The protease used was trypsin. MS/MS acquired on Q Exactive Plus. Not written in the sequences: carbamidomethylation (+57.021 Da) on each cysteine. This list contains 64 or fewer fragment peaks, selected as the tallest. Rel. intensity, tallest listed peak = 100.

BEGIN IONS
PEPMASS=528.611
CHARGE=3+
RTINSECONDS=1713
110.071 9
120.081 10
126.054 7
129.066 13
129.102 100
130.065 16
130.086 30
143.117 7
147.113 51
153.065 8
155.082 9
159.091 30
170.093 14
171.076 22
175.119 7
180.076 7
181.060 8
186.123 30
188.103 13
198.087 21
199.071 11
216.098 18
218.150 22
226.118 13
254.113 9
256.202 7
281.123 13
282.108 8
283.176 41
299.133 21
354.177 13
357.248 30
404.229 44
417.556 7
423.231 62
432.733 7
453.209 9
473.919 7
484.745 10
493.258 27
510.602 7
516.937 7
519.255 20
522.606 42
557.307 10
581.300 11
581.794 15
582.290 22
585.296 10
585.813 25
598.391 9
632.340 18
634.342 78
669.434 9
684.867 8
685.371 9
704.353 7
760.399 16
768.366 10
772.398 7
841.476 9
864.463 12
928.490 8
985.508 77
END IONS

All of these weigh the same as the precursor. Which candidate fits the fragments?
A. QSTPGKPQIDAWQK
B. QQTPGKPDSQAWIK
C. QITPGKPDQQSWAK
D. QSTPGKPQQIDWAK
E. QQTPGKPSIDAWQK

D (QSTPGKPQQIDWAK). Matching b and y ions: 9 for A, 1 for B, 3 for C, 13 for D and 2 for E.

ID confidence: 0.99
Identified fragments: 129.102: y1-H2O+; 130.086: y1-NH3+; 147.113: y1+; 155.082: internal PG; 159.091: imm. W; 186.123: internal GK; 188.103: a2+; 198.087: b2-H2O+; 199.071: b2-NH3+; 216.098: b2+; 218.150: y2+; 226.118: internal PQ; 283.176: internal PGK; 299.133: b3-H2O+; 354.177: internal PQQ; 404.229: y3+; 423.231: y11+++; 453.209: b5-H2O+; 484.745: y8-NH3++; 493.258: y8++; 519.255: y4+; 522.606: parent-H2O+++; 557.307: y9++; 581.300: b6-H2O+; 581.794: b11-H2O++; 582.290: b6-NH3+; 585.813: y10++; 632.340: y5+; 634.342: y11++; 684.867: y12++; 685.371: y12++ iso1; 760.399: y6+; 768.366: internal PQQIDW; 985.508: y8+